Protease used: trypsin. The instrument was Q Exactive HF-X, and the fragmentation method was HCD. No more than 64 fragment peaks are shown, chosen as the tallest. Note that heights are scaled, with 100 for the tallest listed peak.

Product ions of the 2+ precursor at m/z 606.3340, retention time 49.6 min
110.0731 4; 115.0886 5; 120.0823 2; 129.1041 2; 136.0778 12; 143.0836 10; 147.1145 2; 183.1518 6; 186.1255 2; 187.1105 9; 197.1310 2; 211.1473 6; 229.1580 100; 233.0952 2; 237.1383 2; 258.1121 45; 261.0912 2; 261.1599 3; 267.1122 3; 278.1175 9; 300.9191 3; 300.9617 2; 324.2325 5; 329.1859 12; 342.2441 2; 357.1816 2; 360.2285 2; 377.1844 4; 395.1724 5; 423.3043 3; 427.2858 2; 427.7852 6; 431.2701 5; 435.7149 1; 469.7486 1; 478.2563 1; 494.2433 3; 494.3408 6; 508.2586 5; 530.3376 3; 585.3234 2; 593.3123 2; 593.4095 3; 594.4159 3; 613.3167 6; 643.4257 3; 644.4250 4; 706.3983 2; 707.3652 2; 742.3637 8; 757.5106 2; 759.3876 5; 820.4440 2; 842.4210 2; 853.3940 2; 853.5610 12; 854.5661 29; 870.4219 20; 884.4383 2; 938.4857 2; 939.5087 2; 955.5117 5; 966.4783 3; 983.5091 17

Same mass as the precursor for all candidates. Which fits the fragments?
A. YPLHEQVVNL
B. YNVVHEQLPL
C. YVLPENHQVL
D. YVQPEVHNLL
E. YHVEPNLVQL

Final answer: B, YNVVHEQLPL. Matched b and y ions per candidate: 0 for A, 9 for B, 0 for C, 0 for D and 0 for E.

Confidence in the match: 0.99
Peak annotations: 229.1580 -> y2; 870.4219 -> b7; 983.5091 -> b8; 136.0778 -> Imm-Y; 278.1175 -> b2; 742.3637 -> b6; 211.1473 -> y2-H2O; 613.3167 -> b5; 955.5117 -> a8; 508.2586 -> int. HEQL; 324.2325 -> y3-H2O; 395.1724 -> int. HEQ; 377.1844 -> b3; 110.0731 -> Imm-H; 267.1122 -> int. HE; 494.2433 -> int. VHEQ; 966.4783 -> b8-NH3; 342.2441 -> y3; 261.0912 -> b2-NH3; 853.3940 -> b7-NH3; 585.3234 -> a5; 237.1383 -> int. VH; 435.7149 -> b7++
Probably co-isolated: AADVPIIVAVNK, charge 2, m/z 605.37; its peaks: 143.0836 -> b2; 147.1145 -> y1; 258.1121 -> b3; 261.1599 -> y2; 357.1816 -> b4; 360.2285 -> y3; 431.2701 -> y4; 530.3376 -> y5; 643.4257 -> y6; 853.5610 -> y8